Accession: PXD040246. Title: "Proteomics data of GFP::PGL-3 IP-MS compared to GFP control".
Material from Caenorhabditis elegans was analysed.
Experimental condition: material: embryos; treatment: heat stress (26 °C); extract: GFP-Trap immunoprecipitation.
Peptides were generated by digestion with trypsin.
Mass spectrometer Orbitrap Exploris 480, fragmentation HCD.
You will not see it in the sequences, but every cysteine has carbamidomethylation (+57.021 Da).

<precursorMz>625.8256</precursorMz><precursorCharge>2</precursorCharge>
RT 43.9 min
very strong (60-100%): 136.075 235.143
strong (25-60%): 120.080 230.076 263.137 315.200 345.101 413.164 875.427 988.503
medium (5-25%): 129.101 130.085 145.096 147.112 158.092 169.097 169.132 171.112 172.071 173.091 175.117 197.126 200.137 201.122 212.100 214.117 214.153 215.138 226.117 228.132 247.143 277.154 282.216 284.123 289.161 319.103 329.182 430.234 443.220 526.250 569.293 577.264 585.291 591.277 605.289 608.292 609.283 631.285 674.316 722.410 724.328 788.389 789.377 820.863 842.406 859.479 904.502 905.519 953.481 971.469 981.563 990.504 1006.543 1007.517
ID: YVLSMNLDPAK (99%)
Modified residues: none
Elemental formula: C56H91N13O17S
Theoretical neutral mass: 1249.6377 Da
Precursor mass error: -0.8 ppm
Matched intensity: 47%
Backbone bonds with an ion: 7 of 10
Protein: SOSS complex subunit A homolog (ints-3, W6RQY9)
Protein's organism: Caenorhabditis elegans
Measured neutral mass: 1249.637 Da
Order not shown by the fragments: Y1-V2, N6-L7, P9-A10
Explained peaks: y1 at 147.112; y3 at 315.200; y4 at 430.234; y6²⁺ at 329.182; y7 at 788.389; y8 at 875.427; y9 at 988.503; b2 at 263.137; y1-H2O at 129.101; y1-NH3 at 130.085; y2-H2O at 200.137; y2-NH3 at 201.122; y9-NH3 at 971.469; a2 at 235.143; PA internal at 169.097; NL internal at 228.132; DPA internal at 284.123; immonium Y at 136.075